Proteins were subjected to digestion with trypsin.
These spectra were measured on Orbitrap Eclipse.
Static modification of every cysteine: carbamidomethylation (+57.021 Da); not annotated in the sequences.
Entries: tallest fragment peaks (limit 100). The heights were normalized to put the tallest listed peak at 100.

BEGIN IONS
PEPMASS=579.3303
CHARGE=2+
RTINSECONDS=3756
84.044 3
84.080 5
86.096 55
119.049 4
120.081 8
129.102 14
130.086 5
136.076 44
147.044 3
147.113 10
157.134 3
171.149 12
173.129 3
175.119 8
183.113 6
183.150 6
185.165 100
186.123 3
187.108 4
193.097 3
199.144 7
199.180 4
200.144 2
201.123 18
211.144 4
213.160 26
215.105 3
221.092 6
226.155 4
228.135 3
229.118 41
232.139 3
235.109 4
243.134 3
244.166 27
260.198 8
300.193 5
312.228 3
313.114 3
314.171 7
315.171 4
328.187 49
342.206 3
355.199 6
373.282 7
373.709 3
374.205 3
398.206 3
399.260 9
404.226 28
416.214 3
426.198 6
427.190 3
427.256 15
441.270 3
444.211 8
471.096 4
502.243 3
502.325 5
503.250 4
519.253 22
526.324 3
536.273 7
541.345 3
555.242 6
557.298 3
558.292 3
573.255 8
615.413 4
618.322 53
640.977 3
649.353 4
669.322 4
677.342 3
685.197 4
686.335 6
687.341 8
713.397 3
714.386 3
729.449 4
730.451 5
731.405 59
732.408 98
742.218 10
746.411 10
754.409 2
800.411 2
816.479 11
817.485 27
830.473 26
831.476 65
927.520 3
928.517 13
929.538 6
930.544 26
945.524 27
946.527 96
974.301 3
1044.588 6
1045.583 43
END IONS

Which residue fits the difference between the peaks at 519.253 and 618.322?
Taking the difference yields 99.069, in agreement with valine (V), residue mass 99.068.

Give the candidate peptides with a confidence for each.
- IDVVIVDTAGR, probability 99%

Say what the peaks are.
[(86.10, "imm(L/I)"), (175.12, "y(1)"), (201.12, "a(2)"), (229.12, "b(2)"), (232.14, "y(2)"), (300.19, "a(3)"), (312.23, "int(VVI)"), (314.17, "int(DVV)"), (328.19, "b(3)"), (399.26, "a(4)"), (404.23, "y(4)"), (427.26, "b(4)"), (519.25, "y(5)"), (618.32, "y(6)"), (713.40, "y(7)-H2O"), (731.41, "y(7)"), (830.47, "y(8)"), (929.54, "y(9)")]

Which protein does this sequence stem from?
signal-recognition-particle GTPase (KIW84_031312, A0A9D4XQV9, Pisum sativum), residues 254 to 264 (not unique: other genes encoding it, 1).

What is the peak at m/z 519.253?
m/z 519.253 is identified as y(5), representing the last 5 residues (DTAGR), charge 1+.

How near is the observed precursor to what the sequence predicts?
With a calculated m/z of 579.3299, the error comes to +0.7 ppm.

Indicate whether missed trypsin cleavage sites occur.
No.